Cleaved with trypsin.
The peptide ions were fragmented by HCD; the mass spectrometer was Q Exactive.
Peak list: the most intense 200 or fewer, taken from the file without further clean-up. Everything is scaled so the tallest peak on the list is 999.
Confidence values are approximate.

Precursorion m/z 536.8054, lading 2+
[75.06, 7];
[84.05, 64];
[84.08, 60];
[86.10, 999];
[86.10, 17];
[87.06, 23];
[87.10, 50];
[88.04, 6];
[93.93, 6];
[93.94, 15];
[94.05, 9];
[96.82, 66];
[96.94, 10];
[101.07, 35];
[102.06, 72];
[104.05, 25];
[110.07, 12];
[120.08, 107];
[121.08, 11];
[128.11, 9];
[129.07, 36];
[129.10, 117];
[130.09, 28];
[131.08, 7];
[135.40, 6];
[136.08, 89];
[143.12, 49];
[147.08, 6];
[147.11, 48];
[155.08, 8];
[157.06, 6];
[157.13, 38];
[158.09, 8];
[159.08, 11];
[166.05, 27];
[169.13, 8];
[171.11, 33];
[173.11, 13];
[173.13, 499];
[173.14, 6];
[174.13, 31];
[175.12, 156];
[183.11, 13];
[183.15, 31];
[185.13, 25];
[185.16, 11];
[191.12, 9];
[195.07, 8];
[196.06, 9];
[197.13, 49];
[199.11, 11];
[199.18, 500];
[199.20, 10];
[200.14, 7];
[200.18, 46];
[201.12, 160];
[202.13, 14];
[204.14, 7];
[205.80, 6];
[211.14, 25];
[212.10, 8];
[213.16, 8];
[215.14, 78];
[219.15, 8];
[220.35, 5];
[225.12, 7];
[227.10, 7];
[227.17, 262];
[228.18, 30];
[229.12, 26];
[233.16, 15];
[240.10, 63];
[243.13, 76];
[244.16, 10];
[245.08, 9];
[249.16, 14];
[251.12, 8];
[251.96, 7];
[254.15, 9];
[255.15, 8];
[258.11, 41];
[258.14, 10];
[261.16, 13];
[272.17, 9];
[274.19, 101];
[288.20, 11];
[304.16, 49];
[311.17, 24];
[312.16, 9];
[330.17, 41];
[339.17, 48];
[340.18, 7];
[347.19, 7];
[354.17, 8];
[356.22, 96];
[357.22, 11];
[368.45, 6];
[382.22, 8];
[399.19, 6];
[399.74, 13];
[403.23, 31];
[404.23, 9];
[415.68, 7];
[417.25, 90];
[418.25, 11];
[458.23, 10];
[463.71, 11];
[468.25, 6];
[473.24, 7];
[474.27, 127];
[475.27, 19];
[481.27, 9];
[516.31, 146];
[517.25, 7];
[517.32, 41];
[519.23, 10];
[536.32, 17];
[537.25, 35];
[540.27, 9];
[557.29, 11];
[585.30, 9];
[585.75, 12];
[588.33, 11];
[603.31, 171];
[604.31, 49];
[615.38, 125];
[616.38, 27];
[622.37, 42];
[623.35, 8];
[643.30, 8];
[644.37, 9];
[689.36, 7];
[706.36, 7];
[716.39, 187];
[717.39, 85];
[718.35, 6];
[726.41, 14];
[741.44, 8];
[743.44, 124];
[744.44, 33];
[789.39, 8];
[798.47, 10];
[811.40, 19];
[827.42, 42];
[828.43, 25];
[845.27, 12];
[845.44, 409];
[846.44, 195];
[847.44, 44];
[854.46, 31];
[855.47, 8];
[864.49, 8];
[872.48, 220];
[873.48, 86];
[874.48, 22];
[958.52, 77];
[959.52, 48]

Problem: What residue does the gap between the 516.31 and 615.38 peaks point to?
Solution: Measured gap 99.07 versus residue mass 99.07: a match to valine (V).

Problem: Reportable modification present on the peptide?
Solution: None.

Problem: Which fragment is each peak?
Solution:
y1: 175.12
y2: 304.16
y3: 417.25
y4: 516.31
y5: 615.38
y6: 743.44
y7: 872.48
b2: 201.12
b3: 330.17
b4: 458.23
b5: 557.29
y1-NH3: 158.09
y6-NH3: 726.41
y7-H2O: 854.46
b2-H2O: 183.11
b3-H2O: 312.16
b5-NH3: 540.27
a2: 173.13
internal VL-CO: 185.16
internal VL: 213.16
internal IE-CO: 215.14
internal IE-H2O: 225.12
internal EQ-H2O: 240.10
internal IE: 243.13
internal EQ: 258.11
Imm-E-H2O: 84.05
Imm-L/I: 86.10
Imm-Q: 101.07
Imm-E: 102.06
Imm-L/I M+1: 87.10
a2 M+1: 174.13
b2 M+1: 202.13
y3 M+1: 418.25
y4 M+1: 517.32
y5 M+1: 616.38
y6 M+1: 744.44
y7-H2O M+1: 855.47
y7 M+1: 873.48
y7 M+2: 874.48

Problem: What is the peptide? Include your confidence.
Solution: SIEQVVLER
Conf.: very high
Runners-up: none in contention
Likely interfering peptide: ILEIEAEVR/2 at m/z 536.31, with b2 227.17, y2 274.19, b3 356.22, y3 403.23, y4 474.27, y5 603.31, y6 716.39, y7 845.44, y8 958.52